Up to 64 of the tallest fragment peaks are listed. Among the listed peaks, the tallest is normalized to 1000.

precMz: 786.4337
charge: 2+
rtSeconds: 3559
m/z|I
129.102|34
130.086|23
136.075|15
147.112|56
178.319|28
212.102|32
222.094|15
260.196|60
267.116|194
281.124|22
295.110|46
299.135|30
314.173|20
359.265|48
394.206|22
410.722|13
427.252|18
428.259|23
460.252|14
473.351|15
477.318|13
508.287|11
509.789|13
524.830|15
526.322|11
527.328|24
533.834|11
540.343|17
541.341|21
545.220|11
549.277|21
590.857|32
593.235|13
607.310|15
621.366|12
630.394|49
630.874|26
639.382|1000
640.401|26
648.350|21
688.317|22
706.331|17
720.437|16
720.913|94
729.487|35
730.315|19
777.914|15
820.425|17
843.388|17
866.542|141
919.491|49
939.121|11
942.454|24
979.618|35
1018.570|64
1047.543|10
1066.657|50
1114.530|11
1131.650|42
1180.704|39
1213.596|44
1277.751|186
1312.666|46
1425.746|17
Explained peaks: 147.11 y1 +K | 260.20 y2 +L | 359.27 y3 +V | 729.49 y7 | 866.54 y8 +H | 979.62 y9 +I | 1066.66 y10 +S | 533.83 y10 2+ | 1180.70 y11 +N | 590.86 y11 2+ | 1277.75 y12 +P | 639.38 y12 2+ | 720.91 y13 2+ +Y | 295.11 b2 +MY | 593.24 b5 +PNS | 706.33 b6 +I | 843.39 b7 +H | 942.45 b8 +V | 1114.53 b10 +TA | 1213.60 b11 +V | 607.31 b11 2+ | 1312.67 b12 +V | 1425.75 b13 +L | 129.10 y1-H2O | 130.09 y1-NH3 | 524.83 y10-H2O 2+ | 630.87 y12-NH3 2+ | 688.32 b6-H2O | 267.12 a2 | 777.91 prec-NH3 2+ | 212.10 int(PN) | 281.12 int(PNS-H2O) | 299.14 int(PNS) | 549.28 int(PNSIH) | 136.08 immonium Y
Plausible peptides:
1. MYPNSIHVTAVVLK (99%)
Chemical formula: C72H118N18O19S
Calculated monoisotopic mass: 1570.8541 Da
Precursor mass error: -0.8 ppm
Backbone bonds with an ion: 12 of 13
Residues whose order the peaks leave open: T9-A10

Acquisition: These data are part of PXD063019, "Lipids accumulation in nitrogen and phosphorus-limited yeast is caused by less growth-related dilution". The study covers Yarrowia lipolytica and Rhodotorula toruloides. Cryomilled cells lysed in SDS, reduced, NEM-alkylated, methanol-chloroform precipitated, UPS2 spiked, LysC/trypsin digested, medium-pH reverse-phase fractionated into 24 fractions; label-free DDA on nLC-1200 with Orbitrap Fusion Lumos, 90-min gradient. Sample details: strain: IFO0880; material: cells; method: label-free data-dependent acquisition, Orbitrap Fusion Lumos. Cleavage enzyme: trypsin. Precursors were fragmented using HCD.